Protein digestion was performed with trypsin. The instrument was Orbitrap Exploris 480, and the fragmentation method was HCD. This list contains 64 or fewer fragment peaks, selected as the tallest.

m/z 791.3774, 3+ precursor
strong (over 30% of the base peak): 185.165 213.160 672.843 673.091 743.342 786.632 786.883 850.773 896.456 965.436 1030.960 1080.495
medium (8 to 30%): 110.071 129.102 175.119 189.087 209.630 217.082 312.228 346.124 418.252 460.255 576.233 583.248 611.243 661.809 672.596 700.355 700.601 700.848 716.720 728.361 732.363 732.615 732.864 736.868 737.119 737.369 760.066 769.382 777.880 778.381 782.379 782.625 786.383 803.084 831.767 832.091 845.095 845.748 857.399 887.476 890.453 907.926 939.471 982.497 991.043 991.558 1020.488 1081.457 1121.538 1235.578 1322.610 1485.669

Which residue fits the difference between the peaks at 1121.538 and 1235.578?
Between the peaks lies a gap of 114.040, matching asparagine (N), for which the residue mass is 114.043.

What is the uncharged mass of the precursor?
Mass (neutral) 2371.110 Da, computed as (m/z − 1.00728) × 3.

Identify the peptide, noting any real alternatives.
1. VLVMDTEVYSNTGGQCSKSTPR [very strong, 99%]

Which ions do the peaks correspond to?
y(1) (175.119), a(2) (185.165), b(2) (213.160), b(3) (312.228), int. DTE (346.124), y(4) (460.255), y(13)^2 (661.809), y(14)^2 (743.342), y(7) (778.381), y(16)^2 (857.399), y(17)^2 (907.926), y(18)^2 (965.436), y(10) (1020.488), y(19)^2 (1030.960), y(20)^2 (1080.495), y(11) (1121.538), y(12) (1235.578), y(13) (1322.610), y(14) (1485.669)